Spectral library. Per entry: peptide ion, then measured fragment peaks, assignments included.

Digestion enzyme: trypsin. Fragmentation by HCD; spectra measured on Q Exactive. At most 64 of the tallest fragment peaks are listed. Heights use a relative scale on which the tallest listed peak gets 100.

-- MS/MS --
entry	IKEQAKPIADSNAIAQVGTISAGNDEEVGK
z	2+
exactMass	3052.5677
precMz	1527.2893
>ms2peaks
432.243(6) = y4
485.232(6)
561.287(25) = y5
570.323(12) = b5
676.315(9) = y6
698.419(52) = b6
847.377(16) = y8
848.368(6)
908.557(12) = b8
918.411(14) = y9
979.592(10) = b9
1005.446(45) = y10
1083.569(5)
1094.619(56) = b10
1118.534(7) = y11
1219.578(6) = y12
1247.129(5) = b25^2
1276.599(40) = y13
1295.687(6) = b12
1312.165(5)
1333.676(6) = y27-17^2
1342.173(6) = y27^2
1366.721(9) = b13
1375.673(14) = y14
1376.209(9) = b27^2
1376.683(22) = y14 M+1
1396.740(8)
1397.723(6)
1407.214(8)
1425.731(17) = b28^2
1454.240(5) = b29^2
1454.720(9)
1463.265(8)
1463.727(11)
1479.807(31) = b14
1487.712(5)
1498.769(5)
1503.722(13) = y15
1505.778(9)
1509.769(7)
1510.740(6)
1518.285(43) = precursor-18^2
1518.780(100) = precursor-17^2
1550.841(15) = b15
1574.764(28) = y16
1678.909(18) = b16
1687.842(6) = y17
1730.842(5)
1731.817(5)
1758.866(7) = y18
1777.982(36) = b17
1834.993(6) = b18
1959.967(37) = y20
1960.938(28)
2049.144(28) = b20
2074.984(6) = y21
2136.140(6) = b21
2146.024(7) = y22
2207.221(9) = b22
2208.175(7)
2356.156(40) = y24
2379.219(4)
2493.333(12)
2494.286(14)
Certainty: secure

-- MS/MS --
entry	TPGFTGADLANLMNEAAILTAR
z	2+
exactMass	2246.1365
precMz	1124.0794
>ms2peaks
155.081(8) = internal PG
171.112(20) = a2
175.118(25) = y1
199.107(18) = b2
246.155(24) = y2
256.128(22) = b3
302.149(12) = internal PGF
347.203(57) = y3
375.202(41) = a4
385.185(17) = b4-18
403.196(44) = b4
442.207(8)
460.219(7) = internal PGFTG
460.286(87) = y4
468.222(15)
486.232(20) = b5-18
504.244(30) = b5
531.259(12)
543.256(15) = b6-18
561.260(7) = b6
573.370(36) = y5
604.307(9) = a7
614.291(20) = b7-18
628.269(8)
632.302(23) = b7
644.406(33) = y6
646.280(21)
661.274(12)
715.445(36) = y7
729.316(11) = b8-18
747.328(58) = b8
759.364(8)
830.401(9)
832.417(10) = a9
842.399(19) = b9-18
844.491(22) = y8
860.412(27) = b9
913.439(20) = b10-18
931.449(27) = b10
958.529(61) = y9
960.512(8)
1027.474(7) = b11-18
1028.468(8) = b11-17
1045.492(14) = b11
1073.549(38) = y21^2
1089.569(91) = y10
1106.559(16)
1115.066(33) = precursor-18^2
1115.564(61) = precursor-17^2
1140.562(8) = b12-18
1141.552(10) = b12-17
1158.575(20) = b12
1202.652(53) = y11
1289.619(7) = b13
1299.677(8) = y12-17
1316.694(100) = y12
1387.732(100) = y13
1500.815(59) = y14
1615.844(56) = y15
1686.878(23) = y16
1743.901(60) = y17
1787.858(9) = b18
1844.949(45) = y18
2049.047(16) = y20
Certainty: secure